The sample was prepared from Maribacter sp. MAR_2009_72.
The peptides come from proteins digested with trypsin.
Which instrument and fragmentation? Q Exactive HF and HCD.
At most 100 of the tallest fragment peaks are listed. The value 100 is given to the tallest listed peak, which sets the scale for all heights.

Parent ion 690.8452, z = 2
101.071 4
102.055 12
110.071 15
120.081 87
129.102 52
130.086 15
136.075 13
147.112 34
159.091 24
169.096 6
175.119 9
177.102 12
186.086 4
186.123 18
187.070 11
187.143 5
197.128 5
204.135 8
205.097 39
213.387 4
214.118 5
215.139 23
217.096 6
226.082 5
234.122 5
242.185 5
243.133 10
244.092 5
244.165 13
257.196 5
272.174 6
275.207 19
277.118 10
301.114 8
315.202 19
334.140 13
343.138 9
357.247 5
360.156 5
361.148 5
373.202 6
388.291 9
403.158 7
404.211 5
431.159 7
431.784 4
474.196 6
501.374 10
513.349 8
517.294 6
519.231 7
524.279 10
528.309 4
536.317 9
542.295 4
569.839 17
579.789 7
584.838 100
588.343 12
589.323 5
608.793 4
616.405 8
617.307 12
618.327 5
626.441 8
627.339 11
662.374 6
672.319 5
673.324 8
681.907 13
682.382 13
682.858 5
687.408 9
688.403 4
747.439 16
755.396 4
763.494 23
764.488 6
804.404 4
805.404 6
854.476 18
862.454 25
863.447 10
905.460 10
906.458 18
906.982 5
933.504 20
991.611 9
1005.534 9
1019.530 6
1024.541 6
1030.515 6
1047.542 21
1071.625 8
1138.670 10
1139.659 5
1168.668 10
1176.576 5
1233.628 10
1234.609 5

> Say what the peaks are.
y(1) +K	147.112
y(2) +K	275.207
y(3) +L	388.291
y(4) +L	501.374
y(5) +D	616.405
y(6) +M	747.439
y(7) +D	862.454
y(8) +A	933.504
y(9) +N	1047.542
y(9)(2+)	524.279
y(10) +E	1176.576
y(11) +G	1233.628
y(11)(2+)	617.307
b(2) +FG	205.097
b(3) +E	334.140
y(1)-H2O	129.102
y(1)-NH3	130.086
y(2)-H2O	257.196
y(9)-NH3	1030.515
y(10)-H2O(2+)	579.789
b(4)-NH3	431.159
b(11)-H2O(2+)	608.793
a(2)	177.102
GEN internal	301.114
MDL internal	360.156
immonium E	102.055
immonium F	120.081

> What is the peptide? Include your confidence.
FGENADMDLLKK
Est. probability: 99%
Runners-up: none close

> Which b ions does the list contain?
b2 and b3.